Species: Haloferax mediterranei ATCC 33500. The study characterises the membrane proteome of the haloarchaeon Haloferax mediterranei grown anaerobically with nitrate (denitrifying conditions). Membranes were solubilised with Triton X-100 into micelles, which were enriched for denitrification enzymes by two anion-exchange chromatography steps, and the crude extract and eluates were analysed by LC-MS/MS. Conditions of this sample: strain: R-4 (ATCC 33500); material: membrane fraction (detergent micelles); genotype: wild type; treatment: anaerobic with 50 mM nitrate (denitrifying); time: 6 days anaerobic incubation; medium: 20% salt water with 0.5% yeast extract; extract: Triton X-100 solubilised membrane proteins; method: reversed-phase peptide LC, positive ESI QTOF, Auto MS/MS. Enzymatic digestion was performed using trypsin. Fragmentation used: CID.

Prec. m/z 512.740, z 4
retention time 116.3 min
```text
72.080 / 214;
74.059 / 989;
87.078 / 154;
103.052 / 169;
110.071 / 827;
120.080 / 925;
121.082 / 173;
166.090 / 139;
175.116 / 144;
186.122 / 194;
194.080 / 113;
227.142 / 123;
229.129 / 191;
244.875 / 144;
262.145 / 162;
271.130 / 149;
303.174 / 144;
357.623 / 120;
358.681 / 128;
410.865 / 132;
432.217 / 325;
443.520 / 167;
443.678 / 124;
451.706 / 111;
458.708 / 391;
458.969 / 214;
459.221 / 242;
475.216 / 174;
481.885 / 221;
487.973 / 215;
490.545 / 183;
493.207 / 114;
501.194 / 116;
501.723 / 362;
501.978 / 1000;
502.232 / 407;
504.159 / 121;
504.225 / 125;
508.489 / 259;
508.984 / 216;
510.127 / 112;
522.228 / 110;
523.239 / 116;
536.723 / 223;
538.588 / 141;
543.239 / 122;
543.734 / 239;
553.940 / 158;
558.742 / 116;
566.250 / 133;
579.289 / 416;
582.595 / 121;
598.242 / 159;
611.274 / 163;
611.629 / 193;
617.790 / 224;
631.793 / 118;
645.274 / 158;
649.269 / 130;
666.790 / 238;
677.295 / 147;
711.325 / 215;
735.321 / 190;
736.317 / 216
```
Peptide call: no peptide assigned
Observed mass: 2046.931 Da